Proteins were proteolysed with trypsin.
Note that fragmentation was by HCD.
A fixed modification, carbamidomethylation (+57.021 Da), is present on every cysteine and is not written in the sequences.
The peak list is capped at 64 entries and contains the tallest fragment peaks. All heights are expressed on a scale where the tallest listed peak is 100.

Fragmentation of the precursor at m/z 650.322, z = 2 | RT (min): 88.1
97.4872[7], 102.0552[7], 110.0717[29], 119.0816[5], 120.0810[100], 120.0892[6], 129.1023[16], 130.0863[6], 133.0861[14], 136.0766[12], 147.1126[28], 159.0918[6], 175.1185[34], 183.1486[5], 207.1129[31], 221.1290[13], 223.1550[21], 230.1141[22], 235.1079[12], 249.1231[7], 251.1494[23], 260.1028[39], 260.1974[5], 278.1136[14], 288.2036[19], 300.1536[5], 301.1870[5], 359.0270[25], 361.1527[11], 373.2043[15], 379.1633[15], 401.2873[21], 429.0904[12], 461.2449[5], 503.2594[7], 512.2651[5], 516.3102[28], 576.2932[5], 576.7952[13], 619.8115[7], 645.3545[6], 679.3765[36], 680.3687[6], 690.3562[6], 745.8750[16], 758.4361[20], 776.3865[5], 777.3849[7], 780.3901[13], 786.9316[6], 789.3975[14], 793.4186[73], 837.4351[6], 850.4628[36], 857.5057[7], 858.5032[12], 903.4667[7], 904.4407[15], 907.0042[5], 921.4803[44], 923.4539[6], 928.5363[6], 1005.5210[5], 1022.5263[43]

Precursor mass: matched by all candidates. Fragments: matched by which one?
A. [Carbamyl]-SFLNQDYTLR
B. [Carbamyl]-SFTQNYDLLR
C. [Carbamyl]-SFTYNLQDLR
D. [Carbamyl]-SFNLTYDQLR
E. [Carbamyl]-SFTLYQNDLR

Answer: B ([Carbamyl]-SFTQNYDLLR). Matched b and y ion counts: 4 for A, 11 for B, 7 for C, 4 for D and 7 for E.

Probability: 99%
Fragment matches: Imm-F 120.0810, Imm-Y 136.0766, y1 175.1185, internal-FT-CO 221.1290, internal-TQ 230.1141, internal-FT 249.1231, b2-H2O 260.1028, b2 278.1136, y2 288.2036, b3-H2O 361.1527, b3 379.1633, y3 401.2873, y7^2 461.2449, y8-NH3^2 503.2594, y4 516.3102, y9-H2O^2 576.2932, y9-NH3^2 576.7952, y5 679.3765, y6-NH3 776.3865, y6 793.4186, y7-H2O 903.4667, y7-NH3 904.4407, y7 921.4803, y8 1022.5263